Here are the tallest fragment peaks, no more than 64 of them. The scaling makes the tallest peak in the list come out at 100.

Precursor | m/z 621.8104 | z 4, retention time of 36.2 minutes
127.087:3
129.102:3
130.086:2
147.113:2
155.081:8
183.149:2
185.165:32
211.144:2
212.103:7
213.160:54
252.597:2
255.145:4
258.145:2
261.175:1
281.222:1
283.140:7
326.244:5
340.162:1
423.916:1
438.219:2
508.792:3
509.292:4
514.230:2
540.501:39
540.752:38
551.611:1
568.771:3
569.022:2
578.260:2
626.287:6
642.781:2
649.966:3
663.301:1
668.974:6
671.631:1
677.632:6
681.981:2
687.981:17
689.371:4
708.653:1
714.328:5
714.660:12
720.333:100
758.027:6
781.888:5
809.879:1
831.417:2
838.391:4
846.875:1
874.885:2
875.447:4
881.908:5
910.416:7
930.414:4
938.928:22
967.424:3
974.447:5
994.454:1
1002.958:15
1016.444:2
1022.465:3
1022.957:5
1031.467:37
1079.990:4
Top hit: IVIPGGAGGSGSRNEQEGEGQRGSGK [0.99]
Modifications: none
Chemical formula: C99H166N36O39
Precursor mass error: +0.5 ppm
Bonds covered: 13 of 25
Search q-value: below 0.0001
Species: Trichoplusia ni
Observed mass: 2483.212 Da
Residues the ladder does not order: I1-V2, S12-E17, G18-E19, G20-G25
Ion assignments: 720.333: y23³⁺, 213.160: b2, 540.501: y23⁴⁺, 540.752: y23⁴⁺+i, 1031.467: y22²⁺, 185.165: a2, 938.928: y19²⁺, 687.981: y22³⁺, 1002.958: y21²⁺, 155.081: int(PG), 212.103: int(PGG), 910.416: y18²⁺, 283.140: int(PGGA), 758.027: y24³⁺, 668.974: y21³⁺, 626.287: y19³⁺, 974.447: y20²⁺, 881.908: y17²⁺, 326.244: b3, 1022.957: y22-NH3²⁺, 1079.990: y23²⁺, 838.391: y16²⁺, 689.371: y7, 930.414: y19-NH3²⁺, 568.771: y24⁴⁺, 649.966: y20³⁺, 127.087: int(PG-CO), 129.102: y1-H2O, 1022.465: y22-H2O²⁺, 438.219: y9²⁺, 147.113: y1, 569.022: y24⁴⁺+i, 130.086: y1-NH3, 183.149: int(IP-CO), 211.144: int(IP), 340.162: int(PGGAG), 809.879: y15²⁺

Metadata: Sample organism: Trichoplusia ni. Conditions of this sample: strain: High Five cells; material: purified recombinant human UBR4/KCMF1/CALM1 complex with copurified insect proteins; extract: HisTrap affinity and size-exclusion purification. Peptides were produced with trypsin as the protease. Spectra from Orbitrap Exploris 480, fragmentation method HCD.